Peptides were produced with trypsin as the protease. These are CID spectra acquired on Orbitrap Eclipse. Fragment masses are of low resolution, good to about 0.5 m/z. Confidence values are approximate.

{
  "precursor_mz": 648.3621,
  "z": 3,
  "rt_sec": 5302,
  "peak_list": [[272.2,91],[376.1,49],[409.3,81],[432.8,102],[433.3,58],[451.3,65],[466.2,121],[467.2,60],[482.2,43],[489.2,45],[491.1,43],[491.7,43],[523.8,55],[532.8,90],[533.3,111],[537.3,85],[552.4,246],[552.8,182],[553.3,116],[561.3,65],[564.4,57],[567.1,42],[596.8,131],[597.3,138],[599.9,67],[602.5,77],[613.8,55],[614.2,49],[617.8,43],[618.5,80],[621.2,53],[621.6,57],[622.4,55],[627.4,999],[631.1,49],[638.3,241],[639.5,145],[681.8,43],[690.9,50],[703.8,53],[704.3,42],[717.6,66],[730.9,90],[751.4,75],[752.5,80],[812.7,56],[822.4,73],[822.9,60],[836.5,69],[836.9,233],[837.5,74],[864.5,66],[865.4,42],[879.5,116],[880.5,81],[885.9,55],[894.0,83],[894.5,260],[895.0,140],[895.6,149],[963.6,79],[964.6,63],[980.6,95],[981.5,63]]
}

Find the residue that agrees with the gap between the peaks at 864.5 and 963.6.
Spacing 99.1 -> valine (V), residue mass 99.1.

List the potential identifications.
(tmtpro)-ALLDM(ox)VTGALTAGHPR, probability 99%

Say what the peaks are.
[(272.2, "y2"), (409.3, "y3"), (432.8, "b5(2+)"), (466.2, "y4"), (537.3, "y5"), (552.4, "b8-H2O(2+)"), (597.3, "b9(2+)"), (602.5, "b3"), (613.8, "y12(2+)"), (638.3, "y6"), (717.6, "b4"), (751.4, "y7"), (822.4, "y8"), (836.9, "b14(2+)"), (864.5, "b5"), (865.4, "b5 13C"), (879.5, "y9"), (880.5, "y9 13C"), (963.6, "b6"), (980.6, "y10"), (981.5, "y10 13C")]

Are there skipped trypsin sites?
No.

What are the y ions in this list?
y2, y3, y4, y5, y6, y7, y8, y9, y10 and y12.